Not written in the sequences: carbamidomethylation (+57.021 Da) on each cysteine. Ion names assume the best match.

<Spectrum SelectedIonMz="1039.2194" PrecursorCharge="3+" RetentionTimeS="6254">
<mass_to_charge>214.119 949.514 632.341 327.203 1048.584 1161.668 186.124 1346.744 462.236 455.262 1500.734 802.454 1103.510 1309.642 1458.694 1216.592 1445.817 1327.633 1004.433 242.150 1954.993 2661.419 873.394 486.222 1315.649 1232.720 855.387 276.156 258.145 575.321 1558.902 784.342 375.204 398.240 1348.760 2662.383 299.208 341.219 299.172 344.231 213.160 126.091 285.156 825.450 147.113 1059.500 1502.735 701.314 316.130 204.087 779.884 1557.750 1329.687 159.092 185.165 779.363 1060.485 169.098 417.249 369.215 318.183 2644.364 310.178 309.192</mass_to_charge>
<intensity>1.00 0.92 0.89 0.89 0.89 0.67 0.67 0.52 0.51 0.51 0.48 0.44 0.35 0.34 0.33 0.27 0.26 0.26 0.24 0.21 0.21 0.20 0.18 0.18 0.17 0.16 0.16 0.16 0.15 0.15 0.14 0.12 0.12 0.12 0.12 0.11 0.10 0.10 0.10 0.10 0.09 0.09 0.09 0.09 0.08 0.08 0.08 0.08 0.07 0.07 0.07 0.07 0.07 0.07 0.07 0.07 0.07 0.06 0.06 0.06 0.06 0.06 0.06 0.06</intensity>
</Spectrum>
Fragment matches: 126.091: imm K(ac)-NH3 | 147.113: y1 | 159.092: imm W | 185.165: internal VL-CO | 186.124: a2 | 213.160: internal VL | 214.119: b2 | 242.150: internal LQ | 258.145: y2-H2O | 276.156: y2 | 285.156: internal VNA | 299.172: internal NAI | 299.208: a3 | 309.192: b3-H2O | 310.178: b3-NH3 | 316.130: internal WE | 318.183: internal FK[+42.0106] | 327.203: b3 | 341.219: internal VLQ | 375.204: internal FK[+42.0106]G | 398.240: internal LVNA | 417.249: internal VFK[+42.0106] | 455.262: b4 | 462.236: y3 | 486.222: internal PSSVD | 575.321: y4 | 632.341: y5 | 802.454: y6 | 825.450: b8 | 949.514: y7 | 1048.584: y8 | 1161.668: y9 | 1309.642: b13-H2O | 1346.744: y11 | 1445.817: y12 | 1458.694: b14 | 1557.750: b15 | 1558.902: y13 | 1954.993: b19 | 2644.364: y24-NH3 | 2661.419: y24
Sequence: NVLQPSSVDSQTAMVLVNAIVFK[+42.0106]GLWEK
Assignment confidence: highly likely
Mods: acetylation on K23
Formula: C141H227N35O42S
Intensity explained: 78%
Protein match: Ovalbumin (SERPINB14, P01012)
Protein positions: 160-187
Precursor neutral mass: 3114.636 Da
Order taken from the database: N1-V2, P5-V8, D9-M14, N18-A19

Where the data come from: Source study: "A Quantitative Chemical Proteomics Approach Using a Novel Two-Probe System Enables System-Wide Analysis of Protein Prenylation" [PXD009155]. The study covers Homo sapiens and Mus musculus. The study develops two clickable isoprenoid analogues (YnF and YnGG) to enrich and quantify prenylated proteins in living cells by chemical proteomics. Designs include probe labelling with click chemistry and pull-down, inhibitor treatments such as the farnesyl transferase inhibitor Tipifarnib at several doses, and a Rep-1 knockout disease model for Choroideremia. Proteolytic enzyme: trypsin. The spectra were recorded on Q Exactive.